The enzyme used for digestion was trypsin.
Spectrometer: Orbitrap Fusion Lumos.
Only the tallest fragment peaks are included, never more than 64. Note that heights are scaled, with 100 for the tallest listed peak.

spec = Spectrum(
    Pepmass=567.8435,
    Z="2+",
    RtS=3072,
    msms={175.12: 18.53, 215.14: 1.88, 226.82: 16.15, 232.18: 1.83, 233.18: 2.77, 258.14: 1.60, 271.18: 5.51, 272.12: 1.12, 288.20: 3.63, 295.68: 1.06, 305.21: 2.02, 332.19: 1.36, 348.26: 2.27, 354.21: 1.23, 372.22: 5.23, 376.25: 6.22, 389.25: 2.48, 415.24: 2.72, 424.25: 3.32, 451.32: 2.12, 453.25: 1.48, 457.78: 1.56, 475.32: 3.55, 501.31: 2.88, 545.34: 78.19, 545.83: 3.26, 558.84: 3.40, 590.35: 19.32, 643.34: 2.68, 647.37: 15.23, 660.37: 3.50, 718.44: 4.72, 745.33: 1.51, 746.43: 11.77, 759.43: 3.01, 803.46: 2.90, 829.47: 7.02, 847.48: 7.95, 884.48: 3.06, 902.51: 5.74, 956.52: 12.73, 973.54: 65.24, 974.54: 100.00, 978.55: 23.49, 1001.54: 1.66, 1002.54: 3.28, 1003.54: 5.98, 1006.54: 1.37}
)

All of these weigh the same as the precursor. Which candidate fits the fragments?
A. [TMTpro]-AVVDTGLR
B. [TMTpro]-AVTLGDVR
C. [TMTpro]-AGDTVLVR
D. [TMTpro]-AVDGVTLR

D, namely [TMTpro]-AVDGVTLR. A count of matched b and y ions gives 7 for A, 5 for B, 3 for C and 12 for D.

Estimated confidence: 99%
Matched peaks:
y1 175.12
y2 288.20
y3 389.25
y5 545.34
y6 660.37
y7 759.43
b1 376.25
b2 475.32
b3 590.35
b4 647.37
b5 746.43
b6 847.48
y2-NH3 271.18
y3-NH3 372.22
y6-NH3 643.34
b6-H2O 829.47
a1 348.26
a5 718.44
precursor-H2O^2 558.84
int(TL) 215.14
int(GVT) 258.14
int(VDG) 272.12
tag ion 305.21